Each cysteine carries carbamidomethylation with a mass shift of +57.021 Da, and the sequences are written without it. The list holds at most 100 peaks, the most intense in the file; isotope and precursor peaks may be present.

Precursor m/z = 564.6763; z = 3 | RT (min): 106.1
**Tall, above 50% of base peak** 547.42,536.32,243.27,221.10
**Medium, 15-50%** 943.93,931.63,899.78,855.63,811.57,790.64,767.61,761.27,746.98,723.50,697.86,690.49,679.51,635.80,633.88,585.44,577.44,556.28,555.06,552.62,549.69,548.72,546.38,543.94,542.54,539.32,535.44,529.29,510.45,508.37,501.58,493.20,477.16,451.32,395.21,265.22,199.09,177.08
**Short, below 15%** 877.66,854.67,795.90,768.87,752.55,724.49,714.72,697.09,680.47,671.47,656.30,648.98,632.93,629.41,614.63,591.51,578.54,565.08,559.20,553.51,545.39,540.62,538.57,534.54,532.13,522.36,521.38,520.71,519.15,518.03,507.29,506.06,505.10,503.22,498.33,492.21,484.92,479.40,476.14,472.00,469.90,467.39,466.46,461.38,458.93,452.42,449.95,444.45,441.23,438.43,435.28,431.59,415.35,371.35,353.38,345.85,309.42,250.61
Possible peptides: no reliable match

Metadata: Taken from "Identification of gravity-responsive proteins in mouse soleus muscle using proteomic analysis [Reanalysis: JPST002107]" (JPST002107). Taxon: Mus musculus. Protein digestion was performed with trypsin. Setup: LTQ Orbitrap Elite, CID. Low-resolution MS/MS; allow 0.5 m/z on fragment masses.